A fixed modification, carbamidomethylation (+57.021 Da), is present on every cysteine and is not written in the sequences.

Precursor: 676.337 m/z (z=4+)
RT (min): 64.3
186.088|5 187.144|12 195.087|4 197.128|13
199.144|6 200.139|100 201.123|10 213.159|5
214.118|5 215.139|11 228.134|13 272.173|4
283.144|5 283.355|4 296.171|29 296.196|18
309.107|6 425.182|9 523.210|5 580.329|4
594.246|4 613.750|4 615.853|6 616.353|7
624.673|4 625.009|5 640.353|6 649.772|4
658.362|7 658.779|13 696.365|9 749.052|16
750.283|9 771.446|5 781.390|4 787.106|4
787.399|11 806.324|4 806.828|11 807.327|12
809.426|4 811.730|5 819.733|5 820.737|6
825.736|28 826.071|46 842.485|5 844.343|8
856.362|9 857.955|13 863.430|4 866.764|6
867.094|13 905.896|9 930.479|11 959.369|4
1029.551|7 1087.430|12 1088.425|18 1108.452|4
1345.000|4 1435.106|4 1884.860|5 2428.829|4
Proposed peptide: NIDDGTTDRPYSHALVAGIDRYPR, highly likely, 90%
Calculated monoisotopic mass: 2701.3208 Da | Intensity explained: 48% | Source protein: 60S ribosomal protein L27 (rpl27, A0A8C4I127) | Position in protein: 28-51 | Observed mass: 2701.319 Da | Stretches of unproven order: G5-T6, T7-R9, Y11-H13, L15-D20, R21-Y22, P23-R24
Ions assigned: [(200.139, "a2+"), (826.071, "y22+++ isotope"), (296.171, "y4++"), (825.736, "y22+++"), (749.052, "y20+++"), (228.134, "b2+"), (857.955, "y15++"), (930.479, "y8-NH3+"), (787.399, "y21+++"), (696.365, "y18+++"), (1029.551, "y9-NH3+"), (616.353, "y11++ isotope"), (615.853, "y11++"), (272.173, "y2+"), (580.329, "y10++"), (863.430, "y23+++"), (809.426, "y14++")]

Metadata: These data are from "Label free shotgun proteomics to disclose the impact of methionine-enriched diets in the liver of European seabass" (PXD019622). Source species: Dicentrarchus labrax. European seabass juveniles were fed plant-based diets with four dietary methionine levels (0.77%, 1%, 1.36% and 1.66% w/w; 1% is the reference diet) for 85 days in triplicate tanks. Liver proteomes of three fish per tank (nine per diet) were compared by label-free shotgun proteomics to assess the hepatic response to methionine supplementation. The sample: material: liver; time: 85 days of feeding. The proteins were cleaved with trypsin. Analysis was carried out on Q Exactive.